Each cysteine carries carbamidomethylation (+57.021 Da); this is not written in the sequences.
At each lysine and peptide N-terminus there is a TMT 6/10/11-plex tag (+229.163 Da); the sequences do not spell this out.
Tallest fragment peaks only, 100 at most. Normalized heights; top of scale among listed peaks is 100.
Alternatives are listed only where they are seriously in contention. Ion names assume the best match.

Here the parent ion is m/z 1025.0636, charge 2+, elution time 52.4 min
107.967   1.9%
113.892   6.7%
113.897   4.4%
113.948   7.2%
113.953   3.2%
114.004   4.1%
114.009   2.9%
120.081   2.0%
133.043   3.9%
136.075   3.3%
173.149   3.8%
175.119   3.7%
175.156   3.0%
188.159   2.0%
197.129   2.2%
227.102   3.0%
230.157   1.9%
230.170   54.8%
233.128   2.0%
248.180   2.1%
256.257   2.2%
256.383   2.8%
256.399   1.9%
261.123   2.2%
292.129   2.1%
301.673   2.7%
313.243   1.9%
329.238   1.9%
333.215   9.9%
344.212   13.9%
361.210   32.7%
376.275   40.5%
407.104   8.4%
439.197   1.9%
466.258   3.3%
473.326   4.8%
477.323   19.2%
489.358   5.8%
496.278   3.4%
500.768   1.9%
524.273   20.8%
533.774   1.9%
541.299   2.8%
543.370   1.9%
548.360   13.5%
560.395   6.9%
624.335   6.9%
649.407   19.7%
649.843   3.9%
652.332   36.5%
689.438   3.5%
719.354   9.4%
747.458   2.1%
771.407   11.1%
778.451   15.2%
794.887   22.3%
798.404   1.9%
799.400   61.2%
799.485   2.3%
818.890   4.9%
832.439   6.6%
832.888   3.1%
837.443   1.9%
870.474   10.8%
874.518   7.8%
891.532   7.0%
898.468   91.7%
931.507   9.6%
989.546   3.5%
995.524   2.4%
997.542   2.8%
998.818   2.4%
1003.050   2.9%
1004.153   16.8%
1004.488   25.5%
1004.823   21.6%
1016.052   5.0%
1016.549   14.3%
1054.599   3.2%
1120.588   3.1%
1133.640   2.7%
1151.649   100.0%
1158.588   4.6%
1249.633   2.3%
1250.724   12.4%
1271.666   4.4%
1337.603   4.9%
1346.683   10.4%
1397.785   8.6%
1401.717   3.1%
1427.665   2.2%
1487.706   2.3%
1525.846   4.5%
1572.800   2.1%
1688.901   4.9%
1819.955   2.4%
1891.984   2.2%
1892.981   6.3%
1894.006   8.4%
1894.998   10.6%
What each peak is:
120.081 → F immonium
136.075 → Y immonium
197.129 → int. VP
230.170 → cleaved tag
233.128 → int. PY-CO
261.123 → int. PY
292.129 → int. YQ
333.215 → a1
361.210 → b1
376.275 → y1
439.197 → int. YQF
477.323 → y2
496.278 → a2
524.273 → b2
548.360 → y3
624.335 → a3
649.407 → y4
652.332 → b3
771.407 → a4
778.451 → y5
799.400 → b4
870.474 → a5
891.532 → y6
898.468 → b5
995.524 → b6
1016.052 → precursor-H2O 2+
1016.549 → precursor-NH3 2+
1054.599 → y7
1133.640 → y8-H2O
1151.649 → y8
1158.588 → b7
1250.724 → y9
1271.666 → b8
1397.785 → y10
1525.846 → y11
1572.800 → b11
1688.901 → y12
Possible sequences:
#1 MYQFVPYIETATK | confident, 99%
Mods: only the fixed ones | Formula: C91[13C]8H151N17[15N]2O25S | Calculated monoisotopic mass: 2048.1058 Da | Precursor mass error: +3.3 ppm | Explained intensity: 66% | Bond coverage: 12 of 12 | Termini: one end was not made by the enzyme | Order not fixed by the main ion series: none

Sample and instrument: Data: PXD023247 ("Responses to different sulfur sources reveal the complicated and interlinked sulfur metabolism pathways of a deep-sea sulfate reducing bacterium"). The sample was sourced from Oceanidesulfovibrio marinus. Conditions of this sample: run type: fraction series; strain: CS1; material: cells. Peptides were produced with trypsin as the protease. Spectra were recorded on Q Exactive Plus using HCD fragmentation.